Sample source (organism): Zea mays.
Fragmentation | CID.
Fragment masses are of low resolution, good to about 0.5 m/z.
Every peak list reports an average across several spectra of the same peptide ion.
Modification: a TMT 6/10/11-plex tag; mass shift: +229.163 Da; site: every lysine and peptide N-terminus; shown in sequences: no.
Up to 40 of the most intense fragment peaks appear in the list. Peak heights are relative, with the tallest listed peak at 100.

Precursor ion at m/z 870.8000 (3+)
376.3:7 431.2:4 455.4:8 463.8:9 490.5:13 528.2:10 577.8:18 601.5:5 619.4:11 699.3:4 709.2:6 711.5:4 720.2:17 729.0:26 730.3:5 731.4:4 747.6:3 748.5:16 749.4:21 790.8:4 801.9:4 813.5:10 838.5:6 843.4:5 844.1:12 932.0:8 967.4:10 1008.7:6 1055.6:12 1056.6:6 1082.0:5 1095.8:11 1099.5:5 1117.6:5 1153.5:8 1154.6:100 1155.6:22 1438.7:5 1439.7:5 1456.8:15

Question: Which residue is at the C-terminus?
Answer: Lysine, i.e. K.

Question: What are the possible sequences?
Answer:
1. GPAPFNLEVPTYSFLEENK - confident, 99%

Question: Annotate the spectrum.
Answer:
376.3 y1
490.5 y2
619.4 y3
748.5 y4
431.2 y5(2+)
1008.7 y6
1095.8 y7
1456.8 y10
729.0 y10(2+)
455.4 b3
699.3 b5
813.5 b6
463.8 b7(2+)
1055.6 b8
1154.6 b9
577.8 b9(2+)
801.9 b13(2+)
932.0 b15(2+)
601.5 y3-H2O
1439.7 y10-NH3
720.2 y10-H2O(2+)
749.4 b12-H2O(2+)
1056.6 b8 13C
1155.6 b9 13C

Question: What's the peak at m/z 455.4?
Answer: It is b3 at m/z 455.4: the first 3 residues (GPA), charge 1+.

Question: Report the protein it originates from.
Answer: Cytochrome b-c1 complex subunit Rieske, mitochondrial (P49727), residues 251 to 269.

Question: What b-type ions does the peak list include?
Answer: b3, b5, b6, b7, b8, b9, b13 and b15.

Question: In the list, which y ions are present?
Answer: y1, y2, y3, y4, y5, y6, y7 and y10.